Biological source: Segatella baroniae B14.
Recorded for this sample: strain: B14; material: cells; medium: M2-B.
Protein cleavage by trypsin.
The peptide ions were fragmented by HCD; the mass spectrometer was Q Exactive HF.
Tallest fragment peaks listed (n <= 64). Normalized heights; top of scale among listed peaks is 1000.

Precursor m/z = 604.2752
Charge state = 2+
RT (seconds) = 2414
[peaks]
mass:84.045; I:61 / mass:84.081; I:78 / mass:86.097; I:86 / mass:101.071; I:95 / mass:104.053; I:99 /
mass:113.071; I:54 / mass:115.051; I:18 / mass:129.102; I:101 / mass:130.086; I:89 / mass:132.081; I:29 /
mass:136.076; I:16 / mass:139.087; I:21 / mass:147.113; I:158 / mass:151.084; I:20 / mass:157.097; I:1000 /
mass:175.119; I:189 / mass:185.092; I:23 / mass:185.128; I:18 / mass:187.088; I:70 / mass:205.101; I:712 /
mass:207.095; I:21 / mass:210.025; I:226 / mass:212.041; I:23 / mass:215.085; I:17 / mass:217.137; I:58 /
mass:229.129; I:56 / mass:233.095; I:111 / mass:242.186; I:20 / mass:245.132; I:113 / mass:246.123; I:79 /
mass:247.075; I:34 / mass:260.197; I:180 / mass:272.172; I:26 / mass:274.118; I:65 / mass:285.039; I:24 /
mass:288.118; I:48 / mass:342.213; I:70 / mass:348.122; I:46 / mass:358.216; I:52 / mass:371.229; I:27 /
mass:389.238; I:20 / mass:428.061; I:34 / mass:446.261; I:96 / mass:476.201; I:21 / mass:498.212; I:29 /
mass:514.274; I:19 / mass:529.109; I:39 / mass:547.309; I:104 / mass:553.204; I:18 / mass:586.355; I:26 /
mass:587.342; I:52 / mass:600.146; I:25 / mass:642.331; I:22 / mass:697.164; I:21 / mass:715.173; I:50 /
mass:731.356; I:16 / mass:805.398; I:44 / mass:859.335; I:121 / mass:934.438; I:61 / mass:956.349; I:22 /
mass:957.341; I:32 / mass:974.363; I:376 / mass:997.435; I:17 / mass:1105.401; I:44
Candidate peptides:
  SWEYQNQPR 0.90
Cleavages seen: 6 of 8 | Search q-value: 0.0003 | From protein: GldK (gldK, D8DU43) | Protein positions: 450-458
Fragment matches: y_1 +R = 175.119; y_2 +P = 272.172; y_4 +NQ = 514.274; y_5 +Q = 642.331; y_6 +Y = 805.398; y_7 +E = 934.438; b_2 +SW = 274.118; a_2 = 246.123; imm E-H2O = 84.045; imm Q = 101.071; imm Y = 136.076